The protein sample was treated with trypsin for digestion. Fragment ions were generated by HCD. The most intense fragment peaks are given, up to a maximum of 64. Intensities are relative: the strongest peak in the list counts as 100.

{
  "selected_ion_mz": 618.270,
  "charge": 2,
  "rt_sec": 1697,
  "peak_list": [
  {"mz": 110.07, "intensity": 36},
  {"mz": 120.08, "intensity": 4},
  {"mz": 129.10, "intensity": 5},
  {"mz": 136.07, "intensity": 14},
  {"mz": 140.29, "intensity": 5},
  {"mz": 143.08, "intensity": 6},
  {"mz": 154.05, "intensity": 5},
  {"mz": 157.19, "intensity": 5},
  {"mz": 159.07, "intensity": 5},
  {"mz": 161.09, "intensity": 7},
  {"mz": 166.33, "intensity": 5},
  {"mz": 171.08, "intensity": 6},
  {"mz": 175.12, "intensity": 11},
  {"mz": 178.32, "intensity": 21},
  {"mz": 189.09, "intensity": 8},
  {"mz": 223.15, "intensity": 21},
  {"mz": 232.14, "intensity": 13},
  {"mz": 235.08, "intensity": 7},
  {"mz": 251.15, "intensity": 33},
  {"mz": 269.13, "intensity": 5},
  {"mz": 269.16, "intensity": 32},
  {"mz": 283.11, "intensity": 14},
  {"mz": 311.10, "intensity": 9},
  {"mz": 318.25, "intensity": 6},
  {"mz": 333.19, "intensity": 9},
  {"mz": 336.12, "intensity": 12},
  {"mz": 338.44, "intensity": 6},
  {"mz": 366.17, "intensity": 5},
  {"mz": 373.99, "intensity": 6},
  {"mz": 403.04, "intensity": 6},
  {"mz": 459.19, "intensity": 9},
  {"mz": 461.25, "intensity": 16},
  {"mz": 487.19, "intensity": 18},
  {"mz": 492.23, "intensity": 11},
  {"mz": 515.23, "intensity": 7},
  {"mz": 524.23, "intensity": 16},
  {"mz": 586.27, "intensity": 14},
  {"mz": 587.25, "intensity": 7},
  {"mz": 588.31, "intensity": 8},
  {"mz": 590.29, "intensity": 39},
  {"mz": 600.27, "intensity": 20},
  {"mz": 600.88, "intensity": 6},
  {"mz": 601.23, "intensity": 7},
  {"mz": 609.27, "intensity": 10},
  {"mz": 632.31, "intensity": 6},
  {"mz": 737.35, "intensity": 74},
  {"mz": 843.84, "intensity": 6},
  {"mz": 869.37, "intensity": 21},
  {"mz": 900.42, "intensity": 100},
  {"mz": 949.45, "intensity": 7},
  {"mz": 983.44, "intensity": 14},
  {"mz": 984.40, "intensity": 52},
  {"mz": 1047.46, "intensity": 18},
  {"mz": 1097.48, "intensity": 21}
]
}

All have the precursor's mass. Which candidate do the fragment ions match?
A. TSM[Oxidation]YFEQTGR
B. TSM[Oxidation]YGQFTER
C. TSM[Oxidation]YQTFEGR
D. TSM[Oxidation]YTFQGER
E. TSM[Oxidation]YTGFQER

Option A, TSM[Oxidation]YFEQTGR.

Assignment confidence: 99%
Ion assignments: 175.12 (y1) | 232.14 (y2) | 333.19 (y3) | 461.25 (y4) | 590.29 (y5) | 737.35 (y6) | 900.42 (y7) | 1047.46 (y8) | 524.23 (y8^2+) | 189.09 (b2) | 336.12 (b3) | 492.23 (y8-CH4SO^2+) | 515.23 (y8-H2O^2+) | 171.08 (b2-H2O) | 161.09 (a2) | 586.27 (precursor-CH4SO^2+) | 609.27 (precursor-H2O^2+) | 159.07 (internal-TG) | 235.08 (internal-SM[Oxidation]) | 283.11 (internal-M[Oxidation]Y-CO) | 311.10 (internal-M[Oxidation]Y) | 120.08 (F immonium) | 136.07 (Y immonium)